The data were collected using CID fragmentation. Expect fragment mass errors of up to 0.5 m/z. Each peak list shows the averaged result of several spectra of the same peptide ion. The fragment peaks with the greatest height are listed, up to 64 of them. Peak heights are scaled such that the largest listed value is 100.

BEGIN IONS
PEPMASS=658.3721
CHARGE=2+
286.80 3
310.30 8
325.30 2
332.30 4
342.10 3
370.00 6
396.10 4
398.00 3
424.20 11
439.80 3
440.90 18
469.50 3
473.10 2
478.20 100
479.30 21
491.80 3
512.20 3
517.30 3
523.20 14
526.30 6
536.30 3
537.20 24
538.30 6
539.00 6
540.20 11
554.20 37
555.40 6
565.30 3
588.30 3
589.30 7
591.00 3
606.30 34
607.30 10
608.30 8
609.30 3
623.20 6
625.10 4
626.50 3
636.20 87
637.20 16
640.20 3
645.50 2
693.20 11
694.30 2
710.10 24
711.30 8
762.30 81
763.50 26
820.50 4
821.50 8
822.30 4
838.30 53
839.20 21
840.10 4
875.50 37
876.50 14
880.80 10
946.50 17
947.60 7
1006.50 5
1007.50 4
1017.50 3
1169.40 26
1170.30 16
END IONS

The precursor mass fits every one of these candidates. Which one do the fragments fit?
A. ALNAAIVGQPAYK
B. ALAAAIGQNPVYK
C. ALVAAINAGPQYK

Final answer: A, ALNAAIVGQPAYK.

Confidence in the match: confident, 99%
Fragment ions: 332.30 [y6++], 342.10 [a4], 370.00 [b4], 424.20 [b5-NH3], 440.90 [b5], 478.20 [y4], 479.30 [y4 13C], 536.30 [b6-H2O], 537.20 [b6-NH3], 538.30 [b6-NH3 13C], 554.20 [b6], 588.30 [y5-H2O], 589.30 [y5-NH3], 606.30 [y5], 607.30 [y5 13C], 636.20 [b7-NH3], 637.20 [b7-NH3 13C], 693.20 [b8-NH3], 694.30 [b8-NH3 13C], 710.10 [b8], 762.30 [y7], 820.50 [b9-H2O], 838.30 [b9], 839.20 [b9 13C], 875.50 [y8], 876.50 [y8 13C], 946.50 [y9], 947.60 [y9 13C], 1006.50 [b11], 1007.50 [b11 13C], 1017.50 [y10], 1169.40 [b12], 1170.30 [b12 13C]